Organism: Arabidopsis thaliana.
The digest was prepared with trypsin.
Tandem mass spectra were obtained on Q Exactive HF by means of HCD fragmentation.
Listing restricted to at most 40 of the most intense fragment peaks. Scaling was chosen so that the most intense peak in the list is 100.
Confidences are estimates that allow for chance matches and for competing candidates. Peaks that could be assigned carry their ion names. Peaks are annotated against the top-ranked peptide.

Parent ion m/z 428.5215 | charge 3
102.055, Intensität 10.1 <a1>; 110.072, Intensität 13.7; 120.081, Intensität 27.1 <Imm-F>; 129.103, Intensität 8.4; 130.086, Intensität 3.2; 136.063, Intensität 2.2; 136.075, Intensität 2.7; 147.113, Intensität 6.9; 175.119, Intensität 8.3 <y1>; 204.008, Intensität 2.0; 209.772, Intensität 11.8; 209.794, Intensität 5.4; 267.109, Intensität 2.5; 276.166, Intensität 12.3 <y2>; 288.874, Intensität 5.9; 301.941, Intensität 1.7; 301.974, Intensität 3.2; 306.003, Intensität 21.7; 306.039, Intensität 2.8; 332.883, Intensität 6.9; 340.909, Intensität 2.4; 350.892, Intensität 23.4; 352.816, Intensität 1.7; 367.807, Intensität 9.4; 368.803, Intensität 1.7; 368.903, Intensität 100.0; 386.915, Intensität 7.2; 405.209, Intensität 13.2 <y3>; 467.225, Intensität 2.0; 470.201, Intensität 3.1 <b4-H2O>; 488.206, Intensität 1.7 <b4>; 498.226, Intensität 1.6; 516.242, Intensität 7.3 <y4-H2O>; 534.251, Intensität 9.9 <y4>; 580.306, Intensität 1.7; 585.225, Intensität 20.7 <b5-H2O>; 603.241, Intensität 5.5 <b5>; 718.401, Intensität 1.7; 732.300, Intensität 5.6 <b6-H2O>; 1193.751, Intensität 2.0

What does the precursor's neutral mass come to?
It is 1282.543 Da, since (m/z − 1.00728) × 3 gives that value.

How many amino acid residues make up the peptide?
Peptide length = 10 residues.

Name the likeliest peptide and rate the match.
ESRDDFEETR (almost certain)

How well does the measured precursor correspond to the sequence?
From the calculated m/z, 428.5215, an error of +0.1 ppm follows.

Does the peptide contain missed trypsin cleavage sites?
Yes: after R3 (1 in all).